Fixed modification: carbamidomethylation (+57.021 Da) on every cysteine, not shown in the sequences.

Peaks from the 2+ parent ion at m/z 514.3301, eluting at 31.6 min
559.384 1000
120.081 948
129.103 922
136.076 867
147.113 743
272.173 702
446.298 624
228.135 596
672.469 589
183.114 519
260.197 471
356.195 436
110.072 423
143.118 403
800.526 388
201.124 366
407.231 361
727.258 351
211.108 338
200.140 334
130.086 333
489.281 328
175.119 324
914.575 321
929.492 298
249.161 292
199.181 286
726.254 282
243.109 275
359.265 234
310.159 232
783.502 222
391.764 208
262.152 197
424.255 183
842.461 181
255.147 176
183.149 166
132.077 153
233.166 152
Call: LNQIISVLK
Conf.: 0.99
Mods: none
Chemical formula: C47H86N12O13
Mass error: +1.9 ppm
Backbone bonds with an ion: 8 of 8
Order not shown by the fragments: none
Peaks accounted for:
m/z 129.103: y1-H2O
m/z 130.086: y1-NH3
m/z 147.113: y1
m/z 183.114: internal IS-H2O
m/z 200.140: a2
m/z 201.124: internal IS
m/z 211.108: b2-NH3
m/z 228.135: b2
m/z 243.109: internal NQ
m/z 260.197: y2
m/z 356.195: b3
m/z 359.265: y3
m/z 391.764: y7-H2O++
m/z 446.298: y4
m/z 559.384: y5
m/z 672.469: y6
m/z 783.502: y7-NH3
m/z 800.526: y7
m/z 914.575: y8

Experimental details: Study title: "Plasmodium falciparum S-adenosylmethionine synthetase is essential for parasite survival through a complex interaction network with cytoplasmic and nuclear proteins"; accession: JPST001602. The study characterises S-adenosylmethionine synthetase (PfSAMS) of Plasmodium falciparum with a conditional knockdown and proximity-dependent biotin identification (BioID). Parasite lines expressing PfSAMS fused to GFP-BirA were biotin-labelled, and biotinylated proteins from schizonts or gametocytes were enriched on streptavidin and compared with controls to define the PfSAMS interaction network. Conditions of this sample: organism: Plasmodium falciparum; strain: NF54; extract: streptavidin pull-down of biotinylated proteins; method: nanoLC-MS/MS Orbitrap Exploris 480 DDA positive mode. enzyme=trypsin. The fragmentation method was HCD.